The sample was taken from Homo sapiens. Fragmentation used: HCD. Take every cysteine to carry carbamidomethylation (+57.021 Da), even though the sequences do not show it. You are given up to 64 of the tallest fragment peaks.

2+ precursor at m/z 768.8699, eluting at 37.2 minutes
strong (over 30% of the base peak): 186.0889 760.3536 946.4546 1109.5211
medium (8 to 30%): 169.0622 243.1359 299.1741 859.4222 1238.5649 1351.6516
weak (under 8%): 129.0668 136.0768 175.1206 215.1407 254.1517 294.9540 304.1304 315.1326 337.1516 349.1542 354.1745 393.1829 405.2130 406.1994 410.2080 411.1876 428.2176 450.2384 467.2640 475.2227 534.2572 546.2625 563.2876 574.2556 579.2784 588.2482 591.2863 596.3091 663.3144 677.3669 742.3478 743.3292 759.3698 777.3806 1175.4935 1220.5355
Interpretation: GQLEYSVPEETER
P(correct): 99%
Modifications: none | Bond coverage: 9 of 12 | Protein: Protocadherin alpha-C1 (PCDHAC1, Q9H158) | Residues: 20-32 | Taxon: Homo sapiens
Identified fragments: y1 = 175.1206; y3 = 405.2130; y4 = 534.2572; y6 = 760.3536; y7 = 859.4222; y8 = 946.4546; y9 = 1109.5211; y10 = 1238.5649; y11 = 1351.6516; b2 = 186.0889; b3 = 299.1741; b4 = 428.2176; b5 = 591.2863; b7 = 777.3806; y6-H2O = 742.3478; y6-NH3 = 743.3292; y9-H2O²⁺ = 546.2625; b2-NH3 = 169.0622; b4-H2O = 410.2080; b4-NH3 = 411.1876; b5-NH3 = 574.2556; b7-H2O = 759.3698; a5 = 563.2876; internal LE-CO = 215.1407; internal LE = 243.1359; internal LEY = 406.1994; imm(Y) = 136.0768